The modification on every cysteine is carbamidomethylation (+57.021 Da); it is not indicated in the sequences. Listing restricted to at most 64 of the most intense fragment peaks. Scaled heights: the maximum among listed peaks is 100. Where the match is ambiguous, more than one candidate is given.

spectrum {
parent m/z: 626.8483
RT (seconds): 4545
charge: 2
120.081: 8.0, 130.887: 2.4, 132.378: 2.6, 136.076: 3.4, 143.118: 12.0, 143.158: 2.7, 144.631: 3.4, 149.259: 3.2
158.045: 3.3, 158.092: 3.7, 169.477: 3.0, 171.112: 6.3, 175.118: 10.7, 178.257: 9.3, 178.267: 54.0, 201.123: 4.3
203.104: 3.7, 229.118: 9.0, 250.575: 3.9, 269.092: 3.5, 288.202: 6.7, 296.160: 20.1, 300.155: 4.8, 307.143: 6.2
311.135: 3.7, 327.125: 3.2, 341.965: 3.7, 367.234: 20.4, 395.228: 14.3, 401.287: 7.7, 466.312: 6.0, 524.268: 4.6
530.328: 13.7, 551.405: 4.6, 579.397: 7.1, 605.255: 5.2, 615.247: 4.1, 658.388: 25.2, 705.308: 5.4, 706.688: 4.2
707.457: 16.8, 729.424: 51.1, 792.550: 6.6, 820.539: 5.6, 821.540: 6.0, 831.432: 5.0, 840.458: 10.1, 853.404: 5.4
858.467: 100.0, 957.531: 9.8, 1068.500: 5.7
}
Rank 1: (pyro)-QIAVEAQEILR
Estimated confidence: 0.99
Could also be: n/a
Neutral mass: 1251.682 Da
Labelled peaks:
  858.467 y7
  729.424 y6
  658.388 y5
  367.234 a4
  296.160 b3
  395.228 b4
  530.328 y4
  143.118 int. AV-CO
  175.118 y1
  840.458 y7-H2O
  957.531 y8
  229.118 int. VE
  401.287 y3
  288.202 y2
  171.112 int. AV
  300.155 int. AVE
  524.268 b5
  201.123 int. VE-CO
  158.092 y1-NH3

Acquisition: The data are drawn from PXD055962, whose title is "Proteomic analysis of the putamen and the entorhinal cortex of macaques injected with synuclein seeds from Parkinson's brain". Experimental condition: organism: Papio (baboon). Enzyme used for proteolysis: trypsin. Which instrument and fragmentation? Orbitrap Fusion Lumos and HCD.